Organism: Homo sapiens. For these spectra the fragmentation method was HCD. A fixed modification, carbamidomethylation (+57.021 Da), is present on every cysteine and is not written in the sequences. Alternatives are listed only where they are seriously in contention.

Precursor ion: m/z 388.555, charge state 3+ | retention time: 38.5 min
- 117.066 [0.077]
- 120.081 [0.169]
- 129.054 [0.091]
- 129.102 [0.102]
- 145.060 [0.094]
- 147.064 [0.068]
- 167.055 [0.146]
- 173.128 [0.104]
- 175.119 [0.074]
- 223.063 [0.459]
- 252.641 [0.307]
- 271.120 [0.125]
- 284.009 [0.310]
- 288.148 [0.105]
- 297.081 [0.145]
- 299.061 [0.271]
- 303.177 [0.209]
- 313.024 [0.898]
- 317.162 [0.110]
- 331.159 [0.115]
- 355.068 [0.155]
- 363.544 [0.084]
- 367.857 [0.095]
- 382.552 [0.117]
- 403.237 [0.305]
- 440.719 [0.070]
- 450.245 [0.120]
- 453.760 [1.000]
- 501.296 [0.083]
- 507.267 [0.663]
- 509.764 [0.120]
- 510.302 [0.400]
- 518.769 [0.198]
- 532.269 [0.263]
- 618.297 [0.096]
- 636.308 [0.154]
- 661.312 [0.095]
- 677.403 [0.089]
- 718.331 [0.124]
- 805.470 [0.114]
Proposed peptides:
  GSLTGANLFRK (prob. 90%)
Theoretical neutral mass: 1162.6459 Da
Matched intensity: 31%
Cleavages seen: 4 of 10
Precursor neutral mass: 1162.643 Da
Stretches of unproven order: G1-S2, G5-A6, N7-K11
Fragment ions: 677.403 -> y5 | 805.470 -> y7 | 403.237 -> y7^2 | 453.760 -> y8^2 | 510.302 -> y9^2 | 145.060 -> b2 | 129.102 -> y1-H2O | 501.296 -> y9-H2O^2 | 117.066 -> a2 | 382.552 -> p-H2O^3 | 120.081 -> imm. F